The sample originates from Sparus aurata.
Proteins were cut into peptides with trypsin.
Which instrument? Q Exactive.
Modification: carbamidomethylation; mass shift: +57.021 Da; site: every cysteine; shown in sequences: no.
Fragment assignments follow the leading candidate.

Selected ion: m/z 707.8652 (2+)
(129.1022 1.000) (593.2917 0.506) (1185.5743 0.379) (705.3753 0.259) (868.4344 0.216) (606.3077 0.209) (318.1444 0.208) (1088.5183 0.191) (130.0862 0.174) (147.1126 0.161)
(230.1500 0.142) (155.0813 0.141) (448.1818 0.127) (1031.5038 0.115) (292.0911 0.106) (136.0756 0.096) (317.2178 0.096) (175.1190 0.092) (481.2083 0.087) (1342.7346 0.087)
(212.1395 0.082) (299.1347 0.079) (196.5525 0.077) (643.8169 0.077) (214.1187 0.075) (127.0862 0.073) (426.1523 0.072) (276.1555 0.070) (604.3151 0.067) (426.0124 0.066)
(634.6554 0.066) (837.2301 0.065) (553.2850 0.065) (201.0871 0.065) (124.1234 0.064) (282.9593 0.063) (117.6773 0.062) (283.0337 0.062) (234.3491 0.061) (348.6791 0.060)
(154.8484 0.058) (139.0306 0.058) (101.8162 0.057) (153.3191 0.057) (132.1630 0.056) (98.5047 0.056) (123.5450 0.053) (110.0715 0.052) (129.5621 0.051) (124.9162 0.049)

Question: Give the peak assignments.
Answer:
147.1126 → y(1)
276.1555 → y(2)
606.3077 → y(6)
705.3753 → y(7)
868.4344 → y(8)
1031.5038 → y(9)
1088.5183 → y(10)
1185.5743 → y(11)
593.2917 → y(11) 2+
643.8169 → y(12) 2+
230.1500 → b(2)
129.1022 → y(1)-H2O
130.0862 → y(1)-NH3
212.1395 → b(2)-H2O
127.0862 → internal PG-CO
155.0813 → internal PG
201.0871 → internal AE
318.1444 → internal PGY
481.2083 → internal PGYY
136.0756 → immonium Y

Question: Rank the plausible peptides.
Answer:
  KTPGYYVTSAAEK (prob. 0.99)